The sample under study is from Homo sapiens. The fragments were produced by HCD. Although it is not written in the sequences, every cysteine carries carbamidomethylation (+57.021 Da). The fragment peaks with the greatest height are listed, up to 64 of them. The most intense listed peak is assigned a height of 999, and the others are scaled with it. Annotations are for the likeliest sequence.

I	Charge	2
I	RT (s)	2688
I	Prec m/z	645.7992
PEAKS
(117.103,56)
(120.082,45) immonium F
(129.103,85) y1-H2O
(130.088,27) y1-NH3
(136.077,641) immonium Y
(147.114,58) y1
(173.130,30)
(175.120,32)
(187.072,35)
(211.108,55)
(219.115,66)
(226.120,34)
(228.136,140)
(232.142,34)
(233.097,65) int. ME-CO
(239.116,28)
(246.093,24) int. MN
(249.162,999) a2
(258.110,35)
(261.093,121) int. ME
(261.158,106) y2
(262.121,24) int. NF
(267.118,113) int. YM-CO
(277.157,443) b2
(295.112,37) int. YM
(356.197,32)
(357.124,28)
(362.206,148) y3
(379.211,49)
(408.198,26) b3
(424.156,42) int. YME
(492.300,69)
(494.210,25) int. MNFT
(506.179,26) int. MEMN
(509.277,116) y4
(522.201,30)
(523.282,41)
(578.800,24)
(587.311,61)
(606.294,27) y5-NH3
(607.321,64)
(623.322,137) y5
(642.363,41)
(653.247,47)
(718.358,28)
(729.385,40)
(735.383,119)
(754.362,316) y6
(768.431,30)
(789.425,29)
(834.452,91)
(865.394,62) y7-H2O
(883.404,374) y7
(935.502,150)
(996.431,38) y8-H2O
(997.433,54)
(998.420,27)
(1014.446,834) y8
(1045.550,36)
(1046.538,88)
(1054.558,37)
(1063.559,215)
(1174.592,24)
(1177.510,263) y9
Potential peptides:
* IYMEMNFTNK	near certain
PTMs: none | Formula: C57H87N13O17S2 | Explained intensity: 72% | Bond coverage: 9 of 9 | Protein: AP-2 complex subunit beta (AP2B1, P63010) | Protein positions: 736-745 | Taxon: Homo sapiens | Observed mass: 1289.584 Da